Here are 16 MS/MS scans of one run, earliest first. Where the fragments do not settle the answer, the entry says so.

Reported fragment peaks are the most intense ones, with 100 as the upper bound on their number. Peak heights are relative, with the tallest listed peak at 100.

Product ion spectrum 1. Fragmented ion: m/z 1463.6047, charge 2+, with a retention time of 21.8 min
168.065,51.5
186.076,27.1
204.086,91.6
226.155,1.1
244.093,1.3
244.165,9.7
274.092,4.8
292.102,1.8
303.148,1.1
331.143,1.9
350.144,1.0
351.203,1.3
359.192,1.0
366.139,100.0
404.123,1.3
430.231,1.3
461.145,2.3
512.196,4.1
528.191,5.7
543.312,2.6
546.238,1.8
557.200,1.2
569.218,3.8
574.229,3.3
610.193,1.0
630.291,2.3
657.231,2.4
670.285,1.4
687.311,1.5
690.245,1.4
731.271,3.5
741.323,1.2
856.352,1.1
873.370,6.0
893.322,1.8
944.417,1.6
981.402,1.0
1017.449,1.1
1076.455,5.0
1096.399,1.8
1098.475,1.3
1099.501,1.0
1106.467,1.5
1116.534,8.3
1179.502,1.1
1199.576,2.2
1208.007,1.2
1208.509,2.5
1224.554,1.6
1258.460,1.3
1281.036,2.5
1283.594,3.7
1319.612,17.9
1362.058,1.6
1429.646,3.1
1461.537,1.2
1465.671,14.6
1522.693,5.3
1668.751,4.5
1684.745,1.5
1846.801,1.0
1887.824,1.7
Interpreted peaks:
mz,ion
244.17,y2
359.19,y3
430.23,y4
543.31,y5
244.09,b2
404.12,b3
461.15,b4
574.23,b5
687.31,b6
873.37,b8
226.16,y2-H2O
557.20,b5-NH3
670.29,b6-NH3
741.32,b7-NH3
856.35,b8-NH3
546.24,a5
168.07,ox HexNAc-2H2O
186.08,ox HexNAc-H2O
204.09,ox HexNAc
366.14,ox HexHexNAc
512.20,ox HexHexNAcFuc
528.19,ox Hex2HexNAc
1116.53,Y0
1319.61,Y1
1465.67,Y1+Fuc
1522.69,Y2
1668.75,Y2+Fuc
1684.75,Y3
1846.80,Y4
331.14,int C[Carbamidomethyl]GI
Top hit: NEC[Carbamidomethyl]GILADPK plus an N-glycan near 1810 Da; its composition is open, probability 90%

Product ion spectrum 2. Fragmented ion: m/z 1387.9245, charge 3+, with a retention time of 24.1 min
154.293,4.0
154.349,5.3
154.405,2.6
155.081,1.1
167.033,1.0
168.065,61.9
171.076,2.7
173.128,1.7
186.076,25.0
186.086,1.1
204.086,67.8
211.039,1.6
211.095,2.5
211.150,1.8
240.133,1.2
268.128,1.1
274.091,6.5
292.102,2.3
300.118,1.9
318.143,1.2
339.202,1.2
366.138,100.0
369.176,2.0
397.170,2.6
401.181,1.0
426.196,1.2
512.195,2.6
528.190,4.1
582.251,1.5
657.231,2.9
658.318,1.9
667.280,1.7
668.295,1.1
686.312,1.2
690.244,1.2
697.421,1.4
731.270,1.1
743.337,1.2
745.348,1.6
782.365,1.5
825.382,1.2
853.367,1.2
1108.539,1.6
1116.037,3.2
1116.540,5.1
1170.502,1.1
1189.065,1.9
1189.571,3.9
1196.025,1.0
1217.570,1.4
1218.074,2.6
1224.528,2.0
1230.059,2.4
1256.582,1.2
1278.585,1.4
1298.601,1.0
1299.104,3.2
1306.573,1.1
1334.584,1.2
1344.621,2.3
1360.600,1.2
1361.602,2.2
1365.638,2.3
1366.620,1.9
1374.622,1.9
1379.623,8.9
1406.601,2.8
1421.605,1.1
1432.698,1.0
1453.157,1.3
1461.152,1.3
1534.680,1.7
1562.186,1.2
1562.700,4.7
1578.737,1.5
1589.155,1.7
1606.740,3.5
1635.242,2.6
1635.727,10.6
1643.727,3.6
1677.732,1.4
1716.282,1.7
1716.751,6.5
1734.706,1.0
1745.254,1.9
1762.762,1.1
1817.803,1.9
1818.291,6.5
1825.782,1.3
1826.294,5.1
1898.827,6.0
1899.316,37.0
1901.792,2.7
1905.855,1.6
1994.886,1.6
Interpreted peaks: no assignments
Top hit: no confident match

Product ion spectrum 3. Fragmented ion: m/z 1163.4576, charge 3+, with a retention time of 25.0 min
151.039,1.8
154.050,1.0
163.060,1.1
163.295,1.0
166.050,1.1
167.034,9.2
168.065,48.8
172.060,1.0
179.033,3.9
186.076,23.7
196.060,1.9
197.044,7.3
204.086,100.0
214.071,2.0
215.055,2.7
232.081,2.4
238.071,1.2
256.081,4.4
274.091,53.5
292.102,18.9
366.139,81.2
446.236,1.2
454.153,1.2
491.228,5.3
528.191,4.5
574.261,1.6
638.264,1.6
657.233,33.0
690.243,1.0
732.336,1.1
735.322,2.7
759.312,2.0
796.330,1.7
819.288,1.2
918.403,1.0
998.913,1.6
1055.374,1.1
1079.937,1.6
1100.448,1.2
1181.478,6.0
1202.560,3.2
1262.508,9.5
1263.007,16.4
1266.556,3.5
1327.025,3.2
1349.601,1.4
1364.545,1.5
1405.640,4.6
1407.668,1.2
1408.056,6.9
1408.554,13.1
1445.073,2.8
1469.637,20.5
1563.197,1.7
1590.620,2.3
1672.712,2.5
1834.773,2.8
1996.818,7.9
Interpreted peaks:
mz,ion
491.23,y4
638.26,y5
796.33,y7
732.34,y7-CH4SO
759.31,b7-NH3
168.07,ox HexNAc-2H2O
186.08,ox HexNAc-H2O
204.09,ox HexNAc
274.09,ox NeuAc-H2O
292.10,ox NeuAc
366.14,ox HexHexNAc
528.19,ox Hex2HexNAc
657.23,ox HexHexNAcNeuAc
735.32,Y1(2+)
998.91,Y4(2+)
1079.94,Y5(2+)
1266.56,Y0
1469.64,Y1
1672.71,Y2
1834.77,Y3
1996.82,Y4
Top hit: LGNWSAM[Oxidation]PSC[Carbamidomethyl]K plus an N-glycan near 2222 Da; its composition is open, probability 90%

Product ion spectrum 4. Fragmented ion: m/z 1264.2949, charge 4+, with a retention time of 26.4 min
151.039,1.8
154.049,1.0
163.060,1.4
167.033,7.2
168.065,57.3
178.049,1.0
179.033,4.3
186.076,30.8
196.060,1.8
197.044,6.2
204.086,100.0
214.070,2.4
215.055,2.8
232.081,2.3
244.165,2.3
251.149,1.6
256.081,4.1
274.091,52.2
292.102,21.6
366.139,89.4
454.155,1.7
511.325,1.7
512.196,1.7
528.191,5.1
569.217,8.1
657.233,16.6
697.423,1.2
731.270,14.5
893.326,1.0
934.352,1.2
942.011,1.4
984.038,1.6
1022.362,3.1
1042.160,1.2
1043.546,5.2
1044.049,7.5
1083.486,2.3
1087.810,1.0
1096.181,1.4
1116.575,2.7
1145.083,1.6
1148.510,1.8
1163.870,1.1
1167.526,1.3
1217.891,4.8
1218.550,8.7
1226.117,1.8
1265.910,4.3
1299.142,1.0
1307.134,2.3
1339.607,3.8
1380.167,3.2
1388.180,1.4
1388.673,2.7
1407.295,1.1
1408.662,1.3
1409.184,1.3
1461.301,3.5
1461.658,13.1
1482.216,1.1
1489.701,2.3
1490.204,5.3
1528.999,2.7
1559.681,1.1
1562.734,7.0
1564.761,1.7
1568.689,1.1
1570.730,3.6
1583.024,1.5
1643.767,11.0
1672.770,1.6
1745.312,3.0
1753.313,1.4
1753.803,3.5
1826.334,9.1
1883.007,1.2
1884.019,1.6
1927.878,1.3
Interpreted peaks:
mz,ion
244.17,y2
511.33,y5
697.42,y7
251.15,b2
168.07,ox HexNAc-2H2O
186.08,ox HexNAc-H2O
204.09,ox HexNAc
274.09,ox NeuAc-H2O
292.10,ox NeuAc
366.14,ox HexHexNAc
512.20,ox HexHexNAcFuc
528.19,ox Hex2HexNAc
657.23,ox HexHexNAcNeuAc
942.01,Y0(2+)
1043.55,Y1(2+)
1116.58,Y1+Fuc(2+)
1145.08,Y2(2+)
1226.12,Y3(2+)
1307.13,Y4(2+)
1388.18,Y5(2+)
1883.01,Y0
1044.05,Y1(2+) M+1
1388.67,Y5(2+) M+1
1884.02,Y0 M+1
Top hit: LHINHNN[Glycan:HexNAc5Hex7Fuc1NeuAc3]LTESVGPLPK picked at isotope +2, probability 90%
Monoisotopic mass: 5051.1169 Da
Matched intensity: 69%

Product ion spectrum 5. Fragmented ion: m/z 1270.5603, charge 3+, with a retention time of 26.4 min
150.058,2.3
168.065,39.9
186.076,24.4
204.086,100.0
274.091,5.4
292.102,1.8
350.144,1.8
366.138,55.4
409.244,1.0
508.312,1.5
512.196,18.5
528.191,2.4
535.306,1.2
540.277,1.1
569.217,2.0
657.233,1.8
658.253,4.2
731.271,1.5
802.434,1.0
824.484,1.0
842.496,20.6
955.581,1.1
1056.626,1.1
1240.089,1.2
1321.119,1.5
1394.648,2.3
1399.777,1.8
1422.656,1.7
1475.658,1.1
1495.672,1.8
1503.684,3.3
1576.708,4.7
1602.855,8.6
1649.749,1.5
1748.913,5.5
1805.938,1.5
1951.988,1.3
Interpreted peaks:
mz,ion
535.31,y5
842.50,y8
955.58,y9
1056.63,y10
824.48,y8-H2O
540.28,b6-H2O
168.07,ox HexNAc-2H2O
186.08,ox HexNAc-H2O
204.09,ox HexNAc
274.09,ox NeuAc-H2O
292.10,ox NeuAc
366.14,ox HexHexNAc
512.20,ox HexHexNAcFuc
528.19,ox Hex2HexNAc
657.23,ox HexHexNAcNeuAc
1399.78,Y0
1602.86,Y1
1748.91,Y1+Fuc
1805.94,Y2
1951.99,Y2+Fuc
409.24,int TLPP
508.31,int PPITV
Top hit: ASNATLPPITVTSK with an N-glycan of about 2409 Da, composition not settled, taking the precursor as the M+1 isotope peak, probability 90%

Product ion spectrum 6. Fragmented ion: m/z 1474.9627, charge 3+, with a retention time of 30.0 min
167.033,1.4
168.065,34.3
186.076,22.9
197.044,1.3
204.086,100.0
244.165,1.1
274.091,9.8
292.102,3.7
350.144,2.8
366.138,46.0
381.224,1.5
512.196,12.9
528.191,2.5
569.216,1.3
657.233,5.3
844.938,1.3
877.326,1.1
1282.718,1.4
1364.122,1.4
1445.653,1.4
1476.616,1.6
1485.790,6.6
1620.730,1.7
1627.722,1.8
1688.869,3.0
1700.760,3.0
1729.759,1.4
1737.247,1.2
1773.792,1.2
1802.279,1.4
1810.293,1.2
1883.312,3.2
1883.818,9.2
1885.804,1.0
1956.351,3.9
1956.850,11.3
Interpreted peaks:
mz,ion
244.17,y2
381.22,y3
168.07,ox HexNAc-2H2O
186.08,ox HexNAc-H2O
204.09,ox HexNAc
274.09,ox NeuAc-H2O
292.10,ox NeuAc
366.14,ox HexHexNAc
512.20,ox HexHexNAcFuc
528.19,ox Hex2HexNAc
657.23,ox HexHexNAcNeuAc
844.94,Y2(2+)
1282.72,Y0
1485.79,Y1
1688.87,Y2
Top hit: AEFNITLIHPK with an N-glycan of about 3139 Da, composition not settled, taking the precursor as the M+1 isotope peak, probability 90%

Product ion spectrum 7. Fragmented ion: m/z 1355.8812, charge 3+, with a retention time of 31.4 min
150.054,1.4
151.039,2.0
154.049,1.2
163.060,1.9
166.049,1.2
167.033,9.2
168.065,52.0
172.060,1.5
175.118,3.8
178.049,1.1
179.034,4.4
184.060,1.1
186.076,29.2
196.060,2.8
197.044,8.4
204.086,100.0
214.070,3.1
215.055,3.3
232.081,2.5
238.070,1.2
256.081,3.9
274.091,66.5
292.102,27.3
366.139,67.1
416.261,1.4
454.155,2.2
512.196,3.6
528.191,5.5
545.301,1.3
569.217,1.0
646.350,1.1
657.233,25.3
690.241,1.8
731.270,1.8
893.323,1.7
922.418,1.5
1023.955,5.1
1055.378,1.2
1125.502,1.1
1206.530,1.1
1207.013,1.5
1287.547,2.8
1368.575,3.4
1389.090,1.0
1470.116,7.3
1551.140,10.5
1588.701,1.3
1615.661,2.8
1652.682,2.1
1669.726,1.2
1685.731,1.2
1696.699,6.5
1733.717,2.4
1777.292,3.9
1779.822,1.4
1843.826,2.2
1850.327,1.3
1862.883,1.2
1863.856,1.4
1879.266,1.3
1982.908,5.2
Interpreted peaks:
mz,ion
175.12,y1
416.26,y3
545.30,y4
646.35,y5
1685.73,y14
1669.73,b15
1652.68,b15-NH3
168.07,ox HexNAc-2H2O
186.08,ox HexNAc-H2O
204.09,ox HexNAc
274.09,ox NeuAc-H2O
292.10,ox NeuAc
366.14,ox HexHexNAc
512.20,ox HexHexNAcFuc
528.19,ox Hex2HexNAc
657.23,ox HexHexNAcNeuAc
922.42,Y0(2+)
1023.96,Y1(2+)
1125.50,Y2(2+)
1206.53,Y3(2+)
1287.55,Y4(2+)
1368.58,Y5(2+)
1843.83,Y0
Top hit: GTFTDC[Carbamidomethyl]ALAN[Glycan:HexNAc4Hex6Fuc1NeuAc1]M[Oxidation]TEQIR, probability 90%
Monoisotopic mass: 4064.6118 Da
Precursor error: +2.5 ppm
Matched intensity: 79%

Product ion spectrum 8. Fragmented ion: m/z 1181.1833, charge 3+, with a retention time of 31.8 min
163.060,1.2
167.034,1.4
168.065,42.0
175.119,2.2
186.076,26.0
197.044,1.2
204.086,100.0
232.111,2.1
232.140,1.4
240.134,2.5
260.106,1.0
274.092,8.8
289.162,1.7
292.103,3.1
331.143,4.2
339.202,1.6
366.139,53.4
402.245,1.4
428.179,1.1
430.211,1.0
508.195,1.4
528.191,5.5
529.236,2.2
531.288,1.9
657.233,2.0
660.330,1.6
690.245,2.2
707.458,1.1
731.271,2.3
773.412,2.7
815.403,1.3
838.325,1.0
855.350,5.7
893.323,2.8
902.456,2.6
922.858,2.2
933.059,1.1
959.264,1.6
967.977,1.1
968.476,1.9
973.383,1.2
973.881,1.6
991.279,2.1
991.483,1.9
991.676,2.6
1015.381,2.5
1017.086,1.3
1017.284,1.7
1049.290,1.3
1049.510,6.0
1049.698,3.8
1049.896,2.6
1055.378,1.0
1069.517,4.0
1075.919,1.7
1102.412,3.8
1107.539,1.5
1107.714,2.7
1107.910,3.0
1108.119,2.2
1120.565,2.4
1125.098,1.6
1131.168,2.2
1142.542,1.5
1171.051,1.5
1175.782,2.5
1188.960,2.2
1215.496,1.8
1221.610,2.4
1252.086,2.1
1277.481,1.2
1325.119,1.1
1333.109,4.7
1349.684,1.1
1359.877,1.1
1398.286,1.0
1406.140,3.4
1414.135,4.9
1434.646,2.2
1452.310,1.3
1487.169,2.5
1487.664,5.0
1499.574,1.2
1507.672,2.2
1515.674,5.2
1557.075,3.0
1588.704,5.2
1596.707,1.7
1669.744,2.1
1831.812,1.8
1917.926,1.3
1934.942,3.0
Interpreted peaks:
mz,ion
175.12,y1
289.16,y2
402.25,y3
531.29,y4
660.33,y5
773.41,y6
902.46,y7
1120.57,y9
1221.61,y10
168.07,ox HexNAc-2H2O
186.08,ox HexNAc-H2O
204.09,ox HexNAc
366.14,ox HexHexNAc
528.19,ox Hex2HexNAc
967.98,Y0(2+)
1069.52,Y1(2+)
1142.54,Y1+Fuc(2+)
1171.05,Y2(2+)
1252.09,Y3(2+)
1333.11,Y4(2+)
1414.14,Y5(2+)
1934.94,Y0
968.48,Y0(2+) M+1
Top hit: TLAGENQTAFEIEELNR, glycosylated (about 1607 Da of glycan, composition uncertain), probability 90%

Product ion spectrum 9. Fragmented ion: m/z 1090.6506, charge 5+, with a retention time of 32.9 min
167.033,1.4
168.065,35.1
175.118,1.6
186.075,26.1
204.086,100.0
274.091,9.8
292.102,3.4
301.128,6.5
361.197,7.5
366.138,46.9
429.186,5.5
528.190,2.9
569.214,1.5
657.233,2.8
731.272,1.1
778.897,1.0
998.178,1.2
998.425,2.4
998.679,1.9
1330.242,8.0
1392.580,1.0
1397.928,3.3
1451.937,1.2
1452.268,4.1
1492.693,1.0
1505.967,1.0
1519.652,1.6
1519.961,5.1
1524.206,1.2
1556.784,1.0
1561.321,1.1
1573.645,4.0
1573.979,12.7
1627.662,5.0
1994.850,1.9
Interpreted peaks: no assignments
Top hit: unassigned

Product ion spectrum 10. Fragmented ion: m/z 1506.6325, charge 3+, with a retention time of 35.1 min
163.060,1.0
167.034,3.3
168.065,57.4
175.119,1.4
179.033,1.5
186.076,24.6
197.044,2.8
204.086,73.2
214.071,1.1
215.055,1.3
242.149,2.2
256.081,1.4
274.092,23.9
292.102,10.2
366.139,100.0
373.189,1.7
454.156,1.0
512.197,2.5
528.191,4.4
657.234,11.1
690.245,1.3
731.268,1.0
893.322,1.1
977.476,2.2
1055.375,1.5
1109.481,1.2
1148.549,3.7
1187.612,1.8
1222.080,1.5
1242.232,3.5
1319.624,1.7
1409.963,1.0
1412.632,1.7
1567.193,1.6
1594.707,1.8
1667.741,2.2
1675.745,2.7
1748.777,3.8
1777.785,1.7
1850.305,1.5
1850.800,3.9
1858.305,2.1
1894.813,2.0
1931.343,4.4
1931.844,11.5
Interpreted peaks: no assignments
Top hit: unidentified

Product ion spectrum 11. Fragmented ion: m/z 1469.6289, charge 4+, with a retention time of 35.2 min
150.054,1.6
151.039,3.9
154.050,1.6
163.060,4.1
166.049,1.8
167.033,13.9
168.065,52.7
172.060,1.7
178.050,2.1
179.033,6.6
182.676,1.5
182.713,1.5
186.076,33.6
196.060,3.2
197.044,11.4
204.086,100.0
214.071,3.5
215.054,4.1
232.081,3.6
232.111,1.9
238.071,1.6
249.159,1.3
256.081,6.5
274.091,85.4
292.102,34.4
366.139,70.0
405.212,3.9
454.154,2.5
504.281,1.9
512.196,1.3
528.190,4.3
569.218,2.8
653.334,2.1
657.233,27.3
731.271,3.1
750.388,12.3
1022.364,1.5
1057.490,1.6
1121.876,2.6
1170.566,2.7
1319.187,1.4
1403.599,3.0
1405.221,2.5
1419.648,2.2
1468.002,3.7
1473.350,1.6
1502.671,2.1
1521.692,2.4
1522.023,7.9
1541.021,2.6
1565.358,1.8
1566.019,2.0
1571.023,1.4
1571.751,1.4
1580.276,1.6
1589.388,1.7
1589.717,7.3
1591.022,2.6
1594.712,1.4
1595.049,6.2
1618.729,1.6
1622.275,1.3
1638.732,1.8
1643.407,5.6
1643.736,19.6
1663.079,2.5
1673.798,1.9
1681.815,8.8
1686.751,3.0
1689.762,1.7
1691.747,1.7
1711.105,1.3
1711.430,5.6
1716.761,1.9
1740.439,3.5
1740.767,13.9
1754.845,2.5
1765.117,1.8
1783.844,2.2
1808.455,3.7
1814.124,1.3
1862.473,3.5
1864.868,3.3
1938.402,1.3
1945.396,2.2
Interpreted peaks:
mz,ion
653.33,y6
750.39,y7
1057.49,y9
1403.60,y13
1502.67,y14
405.21,b3
504.28,b4
1783.84,y17-H2O
249.16,a2
168.07,ox HexNAc-2H2O
186.08,ox HexNAc-H2O
204.09,ox HexNAc
274.09,ox NeuAc-H2O
292.10,ox NeuAc
366.14,ox HexHexNAc
512.20,ox HexHexNAcFuc
528.19,ox Hex2HexNAc
657.23,ox HexHexNAcNeuAc
1580.28,Y0(2+)
1681.82,Y1(2+)
1754.85,Y1+Fuc(2+)
1945.40,Y4(2+)
Top hit: YIQVVYLHNNN[Glycan:HexNAc5Hex6Fuc1NeuAc2]ISVVGSSDFC[Carbamidomethyl]PPGHNTK, probability 90%
Monoisotopic mass: 5874.4869 Da
Precursor error: -0.1 ppm
Matched intensity: 67%

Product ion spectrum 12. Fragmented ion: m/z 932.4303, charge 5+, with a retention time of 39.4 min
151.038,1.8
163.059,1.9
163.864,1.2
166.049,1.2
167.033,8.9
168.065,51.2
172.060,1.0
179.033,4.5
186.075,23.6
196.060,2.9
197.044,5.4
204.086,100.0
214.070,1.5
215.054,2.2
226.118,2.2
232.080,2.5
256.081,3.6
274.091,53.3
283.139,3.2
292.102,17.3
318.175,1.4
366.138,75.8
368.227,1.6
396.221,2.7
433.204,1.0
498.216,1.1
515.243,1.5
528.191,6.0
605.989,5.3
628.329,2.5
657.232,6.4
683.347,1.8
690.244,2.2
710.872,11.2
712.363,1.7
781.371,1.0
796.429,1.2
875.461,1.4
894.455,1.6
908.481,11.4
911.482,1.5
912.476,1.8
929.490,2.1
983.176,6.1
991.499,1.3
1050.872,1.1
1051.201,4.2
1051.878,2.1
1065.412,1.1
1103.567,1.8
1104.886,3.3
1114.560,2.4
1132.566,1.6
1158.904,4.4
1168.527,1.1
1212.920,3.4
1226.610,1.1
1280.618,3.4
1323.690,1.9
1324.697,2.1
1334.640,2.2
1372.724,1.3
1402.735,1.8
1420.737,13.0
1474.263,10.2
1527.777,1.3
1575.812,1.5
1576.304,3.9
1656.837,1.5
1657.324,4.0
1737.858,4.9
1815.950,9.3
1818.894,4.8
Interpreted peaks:
mz,ion
318.18,y3
433.20,y4
683.35,y6
796.43,y7
1323.69,y12
1420.74,y13
710.87,y13(2+)
1815.95,y17
908.48,y17(2+)
605.99,y17(3+)
515.24,b5
628.33,b6
929.49,b9
1324.70,b13
1402.74,y13-H2O
498.22,b5-NH3
911.48,b9-H2O
168.07,ox HexNAc-2H2O
186.08,ox HexNAc-H2O
204.09,ox HexNAc
274.09,ox NeuAc-H2O
292.10,ox NeuAc
366.14,ox HexHexNAc
528.19,ox Hex2HexNAc
657.23,ox HexHexNAcNeuAc
983.18,Y1(3+)
1050.87,Y2(3+)
1104.89,Y3(3+)
1158.90,Y4(3+)
1212.92,Y5(3+)
1372.72,Y0(2+)
1474.26,Y1(2+)
1575.81,Y2(2+)
1656.84,Y3(2+)
1737.86,Y4(2+)
1818.89,Y5(2+)
226.12,int PQ
283.14,int PQG
396.22,int IPQG
1576.30,Y2(2+) M+1
Top hit: IADTN[Glycan:HexNAc4Hex5NeuAc1]ITSIPQGLPPSLTELHLDGNK, probability 90%
Monoisotopic mass: 4657.1163 Da
Precursor error: -0.2 ppm
Matched intensity: 86%

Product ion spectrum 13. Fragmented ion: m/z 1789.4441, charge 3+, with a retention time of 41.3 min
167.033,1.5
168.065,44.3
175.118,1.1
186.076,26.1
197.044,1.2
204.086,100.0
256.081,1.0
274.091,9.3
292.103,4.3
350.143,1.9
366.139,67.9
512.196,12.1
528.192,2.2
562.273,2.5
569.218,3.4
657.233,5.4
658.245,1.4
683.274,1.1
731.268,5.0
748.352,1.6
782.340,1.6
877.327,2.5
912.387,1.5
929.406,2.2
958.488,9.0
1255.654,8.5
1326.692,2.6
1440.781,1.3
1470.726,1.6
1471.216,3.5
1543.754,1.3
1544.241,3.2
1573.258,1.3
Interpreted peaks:
mz,ion
175.12,y1
562.27,y5
748.35,y6
958.49,y8
1255.65,y11
1326.69,y12
683.27,b6
782.34,b7
929.41,b8
912.39,b8-NH3
168.07,ox HexNAc-2H2O
186.08,ox HexNAc-H2O
204.09,ox HexNAc
274.09,ox NeuAc-H2O
292.10,ox NeuAc
366.14,ox HexHexNAc
512.20,ox HexHexNAcFuc
528.19,ox Hex2HexNAc
657.23,ox HexHexNAcNeuAc
1470.73,Y1(2+)
1543.75,Y1+Fuc(2+)
1471.22,Y1(2+) M+1
Top hit: NPNNDQVFPN[Glycan:HexNAc6Hex6Fuc1NeuAc1]GTLAPSIPIWGGSWR picked at isotope +1, probability 90%
Monoisotopic mass: 5364.2874 Da
Matched intensity: 93%

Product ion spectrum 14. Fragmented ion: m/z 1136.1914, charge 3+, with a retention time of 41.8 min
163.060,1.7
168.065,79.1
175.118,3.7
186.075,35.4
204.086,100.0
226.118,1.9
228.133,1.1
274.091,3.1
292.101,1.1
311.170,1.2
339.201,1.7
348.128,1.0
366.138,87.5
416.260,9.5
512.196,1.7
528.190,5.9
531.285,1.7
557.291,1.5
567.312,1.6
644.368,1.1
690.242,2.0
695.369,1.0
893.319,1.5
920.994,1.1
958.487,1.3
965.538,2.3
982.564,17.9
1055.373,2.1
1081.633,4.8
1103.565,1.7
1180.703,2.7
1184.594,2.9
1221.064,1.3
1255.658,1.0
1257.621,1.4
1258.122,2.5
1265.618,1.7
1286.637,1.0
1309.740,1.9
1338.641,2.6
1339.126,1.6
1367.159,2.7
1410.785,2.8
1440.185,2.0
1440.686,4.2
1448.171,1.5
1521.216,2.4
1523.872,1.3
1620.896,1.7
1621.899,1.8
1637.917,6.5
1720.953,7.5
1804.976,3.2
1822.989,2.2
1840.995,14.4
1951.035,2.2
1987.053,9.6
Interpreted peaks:
mz,ion
175.12,y1
416.26,y3
531.29,y4
644.37,y5
982.56,y8
1081.63,y9
1180.70,y10
1309.74,y11
1410.79,y12
1523.87,y13
228.13,b2
557.29,b5
965.54,y8-NH3
311.17,b3-H2O
168.07,ox HexNAc-2H2O
186.08,ox HexNAc-H2O
204.09,ox HexNAc
366.14,ox HexHexNAc
512.20,ox HexHexNAcFuc
528.19,ox Hex2HexNAc
920.99,Y1(2+)
1103.57,Y3(2+)
1184.59,Y4(2+)
1265.62,Y5(2+)
1637.92,Y0
1841.00,Y1
1987.05,Y1+Fuc
226.12,int PQ
339.20,int PQL
567.31,int PQLLD
695.37,int PQLLDQ
Top hit: NLTEVVPQLLDQLR carrying about 1769 Da of N-glycan of unsettled composition, probability 90%

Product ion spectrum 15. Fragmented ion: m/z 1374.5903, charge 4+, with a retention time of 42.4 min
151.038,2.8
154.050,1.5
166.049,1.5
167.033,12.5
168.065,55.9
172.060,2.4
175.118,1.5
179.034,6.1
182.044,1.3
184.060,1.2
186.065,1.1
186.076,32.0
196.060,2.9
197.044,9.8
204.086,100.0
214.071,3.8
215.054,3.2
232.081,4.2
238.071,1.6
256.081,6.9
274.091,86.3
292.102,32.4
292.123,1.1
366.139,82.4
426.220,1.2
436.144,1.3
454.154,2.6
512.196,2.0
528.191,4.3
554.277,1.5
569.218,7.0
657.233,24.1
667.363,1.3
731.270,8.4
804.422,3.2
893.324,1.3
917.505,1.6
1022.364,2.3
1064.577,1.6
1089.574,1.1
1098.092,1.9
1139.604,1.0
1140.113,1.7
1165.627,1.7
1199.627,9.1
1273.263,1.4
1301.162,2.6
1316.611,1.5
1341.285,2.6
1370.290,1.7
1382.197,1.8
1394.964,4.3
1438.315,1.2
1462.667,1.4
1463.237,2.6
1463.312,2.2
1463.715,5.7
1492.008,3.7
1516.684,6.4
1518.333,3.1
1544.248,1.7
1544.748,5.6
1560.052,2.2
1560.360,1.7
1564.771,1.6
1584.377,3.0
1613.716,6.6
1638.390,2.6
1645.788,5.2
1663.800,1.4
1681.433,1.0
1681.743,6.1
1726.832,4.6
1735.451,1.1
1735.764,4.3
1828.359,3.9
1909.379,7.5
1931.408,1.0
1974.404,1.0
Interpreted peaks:
mz,ion
175.12,y1
426.22,y3
554.28,y4
667.36,y5
804.42,y6
917.51,y7
1064.58,y8
1165.63,y9
168.07,ox HexNAc-2H2O
186.08,ox HexNAc-H2O
204.09,ox HexNAc
274.09,ox NeuAc-H2O
292.10,ox NeuAc
366.14,ox HexHexNAc
512.20,ox HexHexNAcFuc
528.19,ox Hex2HexNAc
657.23,ox HexHexNAcNeuAc
1098.09,Y0(2+)
1199.63,Y1(2+)
1301.16,Y2(2+)
1382.20,Y3(2+)
1544.25,Y5(2+)
1544.75,Y5(2+) M+1
Top hit: LGSFEGLVN[Glycan:HexNAc5Hex6Fuc1NeuAc4]LTFIHLQHNR picked at isotope +2, probability 90%
Monoisotopic mass: 5492.3181 Da
Matched intensity: 71%

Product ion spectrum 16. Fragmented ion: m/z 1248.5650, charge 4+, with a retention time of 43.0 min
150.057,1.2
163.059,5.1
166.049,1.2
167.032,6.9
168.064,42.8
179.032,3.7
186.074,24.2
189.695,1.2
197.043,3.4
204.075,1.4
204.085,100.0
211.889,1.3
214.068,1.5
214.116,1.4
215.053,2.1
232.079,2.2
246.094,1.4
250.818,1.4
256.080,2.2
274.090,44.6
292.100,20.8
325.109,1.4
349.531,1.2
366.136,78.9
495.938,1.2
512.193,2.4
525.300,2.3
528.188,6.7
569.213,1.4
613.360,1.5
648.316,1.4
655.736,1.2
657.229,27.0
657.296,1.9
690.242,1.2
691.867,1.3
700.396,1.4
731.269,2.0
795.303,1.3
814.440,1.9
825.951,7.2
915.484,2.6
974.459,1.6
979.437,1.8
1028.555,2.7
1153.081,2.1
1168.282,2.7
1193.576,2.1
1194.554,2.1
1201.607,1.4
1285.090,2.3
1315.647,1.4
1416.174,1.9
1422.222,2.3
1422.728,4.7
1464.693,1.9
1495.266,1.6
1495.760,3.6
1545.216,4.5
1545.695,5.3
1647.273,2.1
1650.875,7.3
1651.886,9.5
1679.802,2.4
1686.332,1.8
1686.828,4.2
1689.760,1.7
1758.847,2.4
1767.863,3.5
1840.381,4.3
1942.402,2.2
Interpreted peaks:
mz,ion
613.36,y5
700.40,y6
814.44,y7
915.48,y8
1028.56,y9
1650.88,y15
825.95,y15(2+)
1495.76,b14-H2O
168.06,ox HexNAc-2H2O
186.07,ox HexNAc-H2O
204.09,ox HexNAc
274.09,ox NeuAc-H2O
292.10,ox NeuAc
366.14,ox HexHexNAc
512.19,ox HexHexNAcFuc
528.19,ox Hex2HexNAc
657.23,ox HexHexNAcNeuAc
1422.22,Y1(2+)
1495.27,Y1+Fuc(2+)
214.12,int NV
525.30,int PITNV
1422.73,Y1(2+) M+1
1651.89,y15 M+1
Top hit: SN[Glycan:HexNAc4Hex5Fuc1NeuAc2]YTPITNVPPEVTVLTNSPVELR, probability 90%
Monoisotopic mass: 4990.2110 Da
Precursor error: +4.0 ppm
Matched intensity: 79%

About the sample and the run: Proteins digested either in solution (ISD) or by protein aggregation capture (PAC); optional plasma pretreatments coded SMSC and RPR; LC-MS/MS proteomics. The protease used was trypsin. Note that fragmentation was by HCD.